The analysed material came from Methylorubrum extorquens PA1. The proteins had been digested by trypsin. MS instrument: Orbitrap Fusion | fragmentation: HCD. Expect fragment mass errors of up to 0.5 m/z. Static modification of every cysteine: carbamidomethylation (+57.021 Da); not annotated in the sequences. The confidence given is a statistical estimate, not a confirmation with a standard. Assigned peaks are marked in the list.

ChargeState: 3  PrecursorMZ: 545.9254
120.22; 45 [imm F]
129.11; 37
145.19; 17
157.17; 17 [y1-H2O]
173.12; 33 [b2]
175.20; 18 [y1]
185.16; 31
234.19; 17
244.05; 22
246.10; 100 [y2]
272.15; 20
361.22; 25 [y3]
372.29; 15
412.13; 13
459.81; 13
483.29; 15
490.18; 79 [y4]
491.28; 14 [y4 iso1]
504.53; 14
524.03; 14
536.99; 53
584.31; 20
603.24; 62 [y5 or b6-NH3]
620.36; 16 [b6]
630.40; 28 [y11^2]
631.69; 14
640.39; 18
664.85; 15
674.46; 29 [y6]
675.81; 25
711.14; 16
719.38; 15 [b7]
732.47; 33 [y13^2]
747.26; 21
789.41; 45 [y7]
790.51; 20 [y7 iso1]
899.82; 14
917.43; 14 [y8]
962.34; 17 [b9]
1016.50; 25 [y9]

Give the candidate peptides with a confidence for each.
DGGFDKVQDAIEDAR
Posterior probability: 99%
Other contenders: none close

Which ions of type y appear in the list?
y1, y2, y3, y4, y6, y7, y8, y9, y11 and y13.

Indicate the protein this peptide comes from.
Parvulin-like PPIase (KEC54_26695, A0AAX3WEU1), residues 385 to 399; number of other genes with the same peptide: 2.

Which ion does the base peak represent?
Peak at m/z 246.10, assigned y2: the last 2 residues (AR), charge 1+.

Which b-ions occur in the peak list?
b2, b6, b7 and b9.